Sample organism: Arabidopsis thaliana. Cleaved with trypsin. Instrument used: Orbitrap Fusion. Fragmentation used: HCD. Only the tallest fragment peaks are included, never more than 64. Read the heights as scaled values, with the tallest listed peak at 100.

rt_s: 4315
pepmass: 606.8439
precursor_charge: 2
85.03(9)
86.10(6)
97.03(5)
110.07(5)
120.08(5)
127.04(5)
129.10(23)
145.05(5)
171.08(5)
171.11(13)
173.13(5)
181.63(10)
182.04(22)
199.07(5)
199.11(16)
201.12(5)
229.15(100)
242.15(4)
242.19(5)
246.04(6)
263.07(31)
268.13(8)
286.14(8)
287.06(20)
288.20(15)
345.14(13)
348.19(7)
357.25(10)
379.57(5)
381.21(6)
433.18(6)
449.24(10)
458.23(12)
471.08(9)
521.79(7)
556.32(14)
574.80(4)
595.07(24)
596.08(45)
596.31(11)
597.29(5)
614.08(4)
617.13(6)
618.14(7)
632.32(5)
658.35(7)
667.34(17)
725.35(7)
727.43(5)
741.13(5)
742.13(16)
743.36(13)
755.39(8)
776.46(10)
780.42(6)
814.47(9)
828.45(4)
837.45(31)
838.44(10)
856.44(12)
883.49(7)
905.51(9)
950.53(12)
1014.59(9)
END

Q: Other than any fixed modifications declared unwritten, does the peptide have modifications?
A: No, none to report.

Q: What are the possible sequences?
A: TPSLSEQLKPL 99%

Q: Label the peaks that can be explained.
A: imm(L/I) 86.10, a2+ 171.11, b2+ 199.11, y2+ 229.15, b3-H2O+ 268.13, b3+ 286.14, internal SEQ 345.14, y3+ 357.25, b4-H2O+ 381.21, internal LSEQ 458.23, y10++ 556.32, b6-H2O+ 597.29, b7-H2O+ 725.35, y6+ 727.43, b7+ 743.36, y7+ 814.47, a8+ 828.45, b8-H2O+ 838.44, b8+ 856.44, y9+ 1014.59